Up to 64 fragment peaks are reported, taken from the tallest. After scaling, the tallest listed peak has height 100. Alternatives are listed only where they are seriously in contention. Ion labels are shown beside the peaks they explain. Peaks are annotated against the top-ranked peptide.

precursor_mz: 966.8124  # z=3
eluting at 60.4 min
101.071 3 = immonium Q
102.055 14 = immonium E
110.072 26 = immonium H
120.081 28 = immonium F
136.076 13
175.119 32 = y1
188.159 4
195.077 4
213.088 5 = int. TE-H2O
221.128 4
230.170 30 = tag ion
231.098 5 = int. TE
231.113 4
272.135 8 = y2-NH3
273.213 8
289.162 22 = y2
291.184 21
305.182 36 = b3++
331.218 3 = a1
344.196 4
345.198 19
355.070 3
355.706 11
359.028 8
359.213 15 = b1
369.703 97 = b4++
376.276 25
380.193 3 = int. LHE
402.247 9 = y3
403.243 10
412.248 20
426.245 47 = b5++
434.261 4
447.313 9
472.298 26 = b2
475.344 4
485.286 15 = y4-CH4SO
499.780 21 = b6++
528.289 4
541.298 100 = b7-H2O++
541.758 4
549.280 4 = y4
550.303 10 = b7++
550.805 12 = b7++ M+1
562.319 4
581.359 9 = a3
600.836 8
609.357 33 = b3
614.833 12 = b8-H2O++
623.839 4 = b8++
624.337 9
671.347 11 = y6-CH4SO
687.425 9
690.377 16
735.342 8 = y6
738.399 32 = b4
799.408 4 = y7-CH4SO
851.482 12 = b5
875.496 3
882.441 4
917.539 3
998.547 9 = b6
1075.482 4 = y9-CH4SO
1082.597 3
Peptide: (tmt)-ELHEIFTFLATEVEM(ox)QGEM(ox)INR
P(correct): 99%
Modified residues: a TMT 6/10/11-plex tag on the N-terminus, oxidation on M15 and oxidation on M19 | Calculated monoisotopic mass: 2897.4142 Da | Intensity explained: 75% | Bond coverage: 13 of 21 | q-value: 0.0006 | Protein: Syntaxin-4 (Stx4, P70452) | Residues: 219-240 | Neutral mass: 2897.415 Da | Stretches of unproven order: L9-Q16, G17-E18

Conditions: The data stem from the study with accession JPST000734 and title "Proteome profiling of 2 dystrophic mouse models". The origin of the sample is Mus musculus. Sample details: strain: C57BL/6 background; material: tibialis anterior muscle; health: mixed: healthy and Duchenne muscular dystrophy models; time: 80 weeks of age; multiplexed genotypes: wild type, mdx, mdx52 (3 mice each); fraction: IEF fraction 34. The peptides come from proteins digested with trypsin. Mass spectrometer Q Exactive, fragmentation HCD.